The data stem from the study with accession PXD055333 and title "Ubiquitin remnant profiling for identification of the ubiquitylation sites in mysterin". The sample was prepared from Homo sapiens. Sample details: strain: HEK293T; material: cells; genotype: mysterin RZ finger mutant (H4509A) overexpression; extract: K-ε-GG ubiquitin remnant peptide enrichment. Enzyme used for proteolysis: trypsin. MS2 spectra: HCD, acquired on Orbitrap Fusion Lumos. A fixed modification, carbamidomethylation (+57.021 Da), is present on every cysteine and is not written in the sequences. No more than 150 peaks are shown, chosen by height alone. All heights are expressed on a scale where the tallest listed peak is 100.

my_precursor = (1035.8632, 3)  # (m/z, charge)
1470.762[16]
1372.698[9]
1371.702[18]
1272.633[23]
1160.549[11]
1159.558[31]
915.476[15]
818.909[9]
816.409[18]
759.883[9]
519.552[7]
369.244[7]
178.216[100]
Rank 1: FQQGK[GG]DLQQYVSVVVLDEVGLAEDSPK
Certainty: 0.60
Observed mass: 3104.568 Da
Assigned peaks: y8 at 816.409, y9 at 915.476, y11 at 1159.558, y12 at 1272.633, y13 at 1371.702, y13 13C at 1372.698, y14 at 1470.762